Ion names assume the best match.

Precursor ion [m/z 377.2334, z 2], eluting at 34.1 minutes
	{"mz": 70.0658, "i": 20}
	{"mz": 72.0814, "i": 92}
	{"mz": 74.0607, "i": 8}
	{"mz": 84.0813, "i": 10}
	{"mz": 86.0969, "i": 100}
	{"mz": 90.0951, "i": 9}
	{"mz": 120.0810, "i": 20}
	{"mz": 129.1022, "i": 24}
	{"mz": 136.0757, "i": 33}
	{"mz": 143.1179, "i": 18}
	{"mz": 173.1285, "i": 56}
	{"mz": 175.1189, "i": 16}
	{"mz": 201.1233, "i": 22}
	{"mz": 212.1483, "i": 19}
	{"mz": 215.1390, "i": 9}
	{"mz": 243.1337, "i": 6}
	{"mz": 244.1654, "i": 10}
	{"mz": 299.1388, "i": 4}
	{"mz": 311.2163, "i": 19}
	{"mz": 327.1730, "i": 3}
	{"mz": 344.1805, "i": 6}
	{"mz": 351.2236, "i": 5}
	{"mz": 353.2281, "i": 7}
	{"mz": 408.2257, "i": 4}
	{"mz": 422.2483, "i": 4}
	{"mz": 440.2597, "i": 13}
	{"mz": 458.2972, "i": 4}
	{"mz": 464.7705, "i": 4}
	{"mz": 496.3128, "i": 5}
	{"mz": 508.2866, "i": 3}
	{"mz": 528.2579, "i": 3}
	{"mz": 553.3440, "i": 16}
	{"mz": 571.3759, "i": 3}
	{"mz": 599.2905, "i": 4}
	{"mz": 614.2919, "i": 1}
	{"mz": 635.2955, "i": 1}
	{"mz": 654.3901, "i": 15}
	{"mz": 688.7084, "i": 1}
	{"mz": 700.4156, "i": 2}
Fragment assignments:
immonium P	70.0658
immonium L/I	86.0969
a2	173.1285
y1	175.1189
b2	201.1233
y4-H2O	422.2483
y4	440.2597
y5	553.3440
Candidate: SLLPPAR
Confidence: 50%
Not ruled out: SLIVEGK[Label:13C(6)15N(2)] [5%]; SILVEGK[Label:13C(6)15N(2)] [5%]

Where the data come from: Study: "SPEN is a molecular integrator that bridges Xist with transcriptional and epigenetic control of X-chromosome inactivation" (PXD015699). The analysed material came from Mus musculus. Digestion enzyme: trypsin. Fragmentation by HCD; spectra measured on Q Exactive HF-X.